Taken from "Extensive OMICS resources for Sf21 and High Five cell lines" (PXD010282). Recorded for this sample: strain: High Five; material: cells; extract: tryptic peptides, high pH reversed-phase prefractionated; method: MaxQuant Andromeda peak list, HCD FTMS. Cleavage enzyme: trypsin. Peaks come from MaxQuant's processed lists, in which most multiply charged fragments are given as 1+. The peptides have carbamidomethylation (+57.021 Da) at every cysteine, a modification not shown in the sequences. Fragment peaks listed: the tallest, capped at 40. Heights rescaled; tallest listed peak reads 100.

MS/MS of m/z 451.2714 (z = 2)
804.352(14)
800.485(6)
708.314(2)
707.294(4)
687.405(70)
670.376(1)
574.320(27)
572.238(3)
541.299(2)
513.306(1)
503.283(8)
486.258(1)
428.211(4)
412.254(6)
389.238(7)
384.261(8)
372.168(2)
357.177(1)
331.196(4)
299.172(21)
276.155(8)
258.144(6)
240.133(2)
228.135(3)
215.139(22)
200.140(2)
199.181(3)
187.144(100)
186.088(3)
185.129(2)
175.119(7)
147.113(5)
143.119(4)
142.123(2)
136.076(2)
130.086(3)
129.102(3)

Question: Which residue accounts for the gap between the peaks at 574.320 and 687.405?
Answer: That is a gap of 113.085, so it matches leucine or isoleucine (L/I) (residue mass 113.084).

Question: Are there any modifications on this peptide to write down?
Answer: The answer is no.

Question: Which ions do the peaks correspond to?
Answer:
y1 +K	147.113
y2 +E	276.155
y3 +I	389.238
y4 +N	503.283
y5 +A	574.320
y6 +L	687.405
y7 +L	800.485
b2 +TL	215.139
b5 +LAN	513.306
y1-H2O	129.102
y1-NH3	130.086
y2-H2O	258.144
y4-NH3	486.258
y6-NH3	670.376
a2	187.144
internal-LA	185.129
internal-AN	186.088
internal-NI-CO	200.140
internal-NI	228.135
internal-LAN	299.172
internal-NIE	357.177
internal-LLAN	412.254

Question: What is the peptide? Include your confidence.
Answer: TLLANIEK
Confidence in the match: 99%
Other possibilities: -

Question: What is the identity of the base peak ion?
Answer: m/z 187.144 is due to a2, that is, the first 2 residues (TL), charge 1+, minus CO.

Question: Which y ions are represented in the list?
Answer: y1, y2, y3, y4, y5, y6 and y7.

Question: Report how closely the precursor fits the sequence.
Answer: The m/z calculates to 451.2713, so the error is +0.2 ppm.

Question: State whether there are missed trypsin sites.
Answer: Missed cleavages: none.